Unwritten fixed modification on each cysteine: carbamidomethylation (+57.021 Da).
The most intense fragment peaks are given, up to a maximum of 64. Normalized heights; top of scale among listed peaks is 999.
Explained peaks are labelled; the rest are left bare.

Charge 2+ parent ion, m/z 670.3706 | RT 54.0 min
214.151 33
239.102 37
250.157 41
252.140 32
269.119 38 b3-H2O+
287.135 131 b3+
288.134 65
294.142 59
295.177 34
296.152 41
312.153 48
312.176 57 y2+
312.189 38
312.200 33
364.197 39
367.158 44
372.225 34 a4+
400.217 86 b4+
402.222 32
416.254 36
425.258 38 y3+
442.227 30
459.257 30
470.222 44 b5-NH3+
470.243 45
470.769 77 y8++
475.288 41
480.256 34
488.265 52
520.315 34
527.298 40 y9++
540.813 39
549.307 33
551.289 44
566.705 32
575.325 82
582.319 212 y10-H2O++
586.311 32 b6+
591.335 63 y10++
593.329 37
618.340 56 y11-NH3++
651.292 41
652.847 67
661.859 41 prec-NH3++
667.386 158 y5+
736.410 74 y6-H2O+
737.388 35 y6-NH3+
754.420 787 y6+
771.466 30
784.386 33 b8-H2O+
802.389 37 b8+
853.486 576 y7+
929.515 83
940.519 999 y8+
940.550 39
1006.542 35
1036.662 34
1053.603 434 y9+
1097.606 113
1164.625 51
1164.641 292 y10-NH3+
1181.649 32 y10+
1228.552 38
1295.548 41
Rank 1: SAQLSVSELLHR
Posterior probability: 99%
Elemental formula: C57H98N18O19
Error: +0.8 ppm
Matched intensity: 72%
Bonds covered: 9 of 11
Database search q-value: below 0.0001
Observed mass: 1338.727 Da

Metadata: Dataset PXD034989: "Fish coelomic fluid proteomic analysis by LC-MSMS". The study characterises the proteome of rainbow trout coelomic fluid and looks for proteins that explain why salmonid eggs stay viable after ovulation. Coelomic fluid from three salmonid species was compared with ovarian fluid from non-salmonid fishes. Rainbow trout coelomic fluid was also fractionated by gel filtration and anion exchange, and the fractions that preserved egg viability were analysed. Enzyme used for proteolysis: trypsin. Recorded on timsTOF Pro.